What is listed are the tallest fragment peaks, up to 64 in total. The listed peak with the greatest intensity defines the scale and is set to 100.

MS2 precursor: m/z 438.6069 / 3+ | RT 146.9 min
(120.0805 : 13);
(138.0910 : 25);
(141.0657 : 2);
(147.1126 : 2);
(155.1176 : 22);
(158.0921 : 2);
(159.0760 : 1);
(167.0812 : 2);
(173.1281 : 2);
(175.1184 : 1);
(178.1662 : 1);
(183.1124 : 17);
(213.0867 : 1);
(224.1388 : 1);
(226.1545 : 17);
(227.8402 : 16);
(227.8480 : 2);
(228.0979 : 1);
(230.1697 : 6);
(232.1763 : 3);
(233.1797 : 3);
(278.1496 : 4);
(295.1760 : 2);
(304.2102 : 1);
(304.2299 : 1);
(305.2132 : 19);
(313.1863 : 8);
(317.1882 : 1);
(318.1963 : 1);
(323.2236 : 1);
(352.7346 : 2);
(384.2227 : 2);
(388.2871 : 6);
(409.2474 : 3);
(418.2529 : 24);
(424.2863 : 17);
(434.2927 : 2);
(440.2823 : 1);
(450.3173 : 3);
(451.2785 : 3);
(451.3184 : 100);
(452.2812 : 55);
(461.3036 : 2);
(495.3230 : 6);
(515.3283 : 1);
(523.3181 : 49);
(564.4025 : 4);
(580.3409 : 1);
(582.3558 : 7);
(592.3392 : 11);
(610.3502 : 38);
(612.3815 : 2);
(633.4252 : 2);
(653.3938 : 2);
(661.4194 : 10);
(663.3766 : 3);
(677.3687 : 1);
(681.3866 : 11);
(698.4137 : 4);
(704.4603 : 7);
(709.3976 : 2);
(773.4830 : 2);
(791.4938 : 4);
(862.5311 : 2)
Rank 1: (+304.21)-FASAS(-18.01)IK(+304.21) 0.80; (+304.21)-FASAS(-18.01)LK(+304.21) 0.10
These differ only by I and L, which have the same mass.
Peak labels, assuming the first:
120.0805,F immonium
141.0657,int AS(-18.01)
155.1176,int S(-18.01)I-CO
159.0760,int AS
183.1124,int S(-18.01)I
228.0979,int SAS(-18.01)
305.2132,tag ion
352.7346,y(4)(2+)
424.2863,a(1)
434.2927,y(1)-NH3
451.3184,y(1)
452.2812,b(1)
495.3230,a(2)
523.3181,b(2)
564.4025,y(2)
582.3558,a(3)
592.3392,b(3)-H2O
610.3502,b(3)
633.4252,y(3)
653.3938,a(4)
663.3766,b(4)-H2O
681.3866,b(4)
704.4603,y(4)
773.4830,y(5)-H2O
791.4938,y(5)
862.5311,y(6)

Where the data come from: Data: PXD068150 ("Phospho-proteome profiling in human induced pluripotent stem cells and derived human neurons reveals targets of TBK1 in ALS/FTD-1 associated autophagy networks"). Species: Homo sapiens. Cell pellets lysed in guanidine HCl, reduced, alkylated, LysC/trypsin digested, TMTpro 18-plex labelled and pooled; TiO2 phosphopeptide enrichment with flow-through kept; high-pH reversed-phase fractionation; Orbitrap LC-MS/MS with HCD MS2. Sample conditions: method: TMTpro 18-plex, Orbitrap HCD MS2. The digestion used trypsin. The fragmentation method was HCD.